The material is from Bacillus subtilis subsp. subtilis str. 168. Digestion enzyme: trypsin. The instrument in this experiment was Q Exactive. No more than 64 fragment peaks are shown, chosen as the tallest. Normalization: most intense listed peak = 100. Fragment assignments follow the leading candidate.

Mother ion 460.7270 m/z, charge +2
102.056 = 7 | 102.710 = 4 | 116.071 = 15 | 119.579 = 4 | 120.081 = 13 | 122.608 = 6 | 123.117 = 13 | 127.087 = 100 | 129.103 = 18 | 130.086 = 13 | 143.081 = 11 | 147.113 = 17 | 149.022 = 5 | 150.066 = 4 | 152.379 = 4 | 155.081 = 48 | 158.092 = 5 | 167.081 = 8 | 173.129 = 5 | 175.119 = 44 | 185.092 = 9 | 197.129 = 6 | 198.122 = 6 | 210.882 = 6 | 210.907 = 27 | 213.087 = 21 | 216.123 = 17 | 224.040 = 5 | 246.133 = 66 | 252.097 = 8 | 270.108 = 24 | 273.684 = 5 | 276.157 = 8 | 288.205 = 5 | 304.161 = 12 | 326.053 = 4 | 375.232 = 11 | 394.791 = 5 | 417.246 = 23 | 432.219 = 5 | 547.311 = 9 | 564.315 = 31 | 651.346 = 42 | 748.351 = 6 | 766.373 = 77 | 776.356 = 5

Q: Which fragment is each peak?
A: y1 +R (175.12), y2 +E (304.16), y3 +L (417.25), y4 +F (564.32), y5 +S (651.35), y6 +D (766.37), y7^2 +P (432.22), b2 +GP (155.08), b3 +D (270.11), y1-NH3 (158.09), b3-H2O (252.10), a2 (127.09), int. PD-CO (185.09), int. PD (213.09), immonium E (102.06), immonium F (120.08)

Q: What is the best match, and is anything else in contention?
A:
1. GPDSFLER | 99%

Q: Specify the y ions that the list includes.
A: y1, y2, y3, y4, y5, y6 and y7.

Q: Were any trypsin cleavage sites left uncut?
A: Zero missed sites.

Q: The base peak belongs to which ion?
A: For m/z 127.087, the assignment is a2: the first 2 residues (GP), charge 1+, minus CO.

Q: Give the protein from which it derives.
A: Coproporphyrinogen III oxidase (cgoX, P32397), residues 63 to 70.